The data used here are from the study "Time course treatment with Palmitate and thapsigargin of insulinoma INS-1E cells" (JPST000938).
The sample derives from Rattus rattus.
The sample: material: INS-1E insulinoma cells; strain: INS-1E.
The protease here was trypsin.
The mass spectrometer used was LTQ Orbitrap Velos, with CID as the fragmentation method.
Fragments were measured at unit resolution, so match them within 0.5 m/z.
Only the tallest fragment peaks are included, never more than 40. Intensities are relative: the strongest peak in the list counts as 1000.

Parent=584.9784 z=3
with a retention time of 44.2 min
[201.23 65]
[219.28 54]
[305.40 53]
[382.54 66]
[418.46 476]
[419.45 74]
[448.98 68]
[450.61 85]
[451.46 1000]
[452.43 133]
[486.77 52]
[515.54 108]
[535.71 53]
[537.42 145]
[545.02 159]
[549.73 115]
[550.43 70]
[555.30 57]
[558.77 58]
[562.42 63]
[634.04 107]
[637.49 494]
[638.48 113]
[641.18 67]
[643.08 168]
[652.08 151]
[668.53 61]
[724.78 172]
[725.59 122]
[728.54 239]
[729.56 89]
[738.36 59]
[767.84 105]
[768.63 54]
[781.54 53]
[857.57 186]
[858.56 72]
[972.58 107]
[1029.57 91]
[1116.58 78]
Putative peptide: (itraq8)-LFYEDGSGEK(itraq8), probability 0.99
Mods: an iTRAQ 8-plex tag on the N-terminus and an iTRAQ 8-plex tag on K10
Chemical formula: C65[13C]14H121N17[15N]2O25
Share of listed intensity explained: 75%
Bonds covered: 7 of 9
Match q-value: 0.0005
Measured neutral mass: 1751.913 Da
Stretches of unproven order: F2-Y3, G8-E9
Interpreted peaks:
y5-H2O++	382.54
b1	418.46
b1 isotope	419.45
y6++	448.98
y1	451.46
y1 isotope	452.43
b5++	486.77
b6++	515.54
a2	537.42
b7++	558.77
y2-H2O	562.42
y3	637.49
y3 isotope	638.48
b9-H2O++	643.08
b9++	652.08
y9++	668.53
b3	728.54
b3 isotope	729.56
y5	781.54
b4	857.57
b4 isotope	858.56
b5	972.58
b6	1029.57
b7	1116.58